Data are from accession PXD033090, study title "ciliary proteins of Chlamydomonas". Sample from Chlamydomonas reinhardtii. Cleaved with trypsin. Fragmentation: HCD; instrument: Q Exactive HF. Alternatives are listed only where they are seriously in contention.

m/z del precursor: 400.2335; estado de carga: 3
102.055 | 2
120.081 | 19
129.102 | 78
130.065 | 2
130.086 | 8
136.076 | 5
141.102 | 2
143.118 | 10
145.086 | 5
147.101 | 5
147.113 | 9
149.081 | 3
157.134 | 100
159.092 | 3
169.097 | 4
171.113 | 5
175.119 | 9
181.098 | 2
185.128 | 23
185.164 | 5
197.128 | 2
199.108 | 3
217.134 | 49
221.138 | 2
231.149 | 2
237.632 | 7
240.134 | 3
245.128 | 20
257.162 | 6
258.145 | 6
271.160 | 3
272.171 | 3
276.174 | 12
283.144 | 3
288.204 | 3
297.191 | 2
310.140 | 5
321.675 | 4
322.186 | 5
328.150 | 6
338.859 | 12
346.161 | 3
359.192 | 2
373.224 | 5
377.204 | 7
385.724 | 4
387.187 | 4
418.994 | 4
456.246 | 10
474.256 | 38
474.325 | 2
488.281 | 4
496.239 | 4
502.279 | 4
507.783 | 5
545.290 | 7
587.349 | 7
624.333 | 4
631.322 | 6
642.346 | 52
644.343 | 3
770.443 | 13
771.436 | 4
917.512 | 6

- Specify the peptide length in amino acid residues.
  The peptide has 11 residues.

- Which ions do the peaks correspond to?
  157.134 (a2); 129.102 (y1-H2O); 642.346 (y6); 217.134 (int(PF-CO)); 474.256 (y4); 185.128 (b2); 245.128 (int(PF)); 120.081 (imm(F)); 770.443 (y7); 338.859 (y9^3+); 456.246 (y4-H2O); 147.113 (y1); 130.086 (y1-NH3); 545.290 (y5); 377.204 (y3); 237.632 (y4^2+); 328.150 (int(PTE)); 917.512 (y8); 258.145 (y2-H2O); 373.224 (int(PFK)); 310.140 (int(PTE-H2O)); 507.783 (y9^2+); 171.113 (int(PT-CO)); 385.724 (y7^2+); 496.239 (int(PAPTE)); 169.097 (int(PA)); 624.333 (y6-H2O); 321.675 (y6^2+); 199.108 (int(PT)); 141.102 (int(PA-CO)); 181.098 (int(PT-H2O)); 102.055 (imm(E)); 297.191 (int(KPA)); 359.192 (y3-H2O)

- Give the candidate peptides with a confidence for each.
  ALPFKPAPTEK (very high)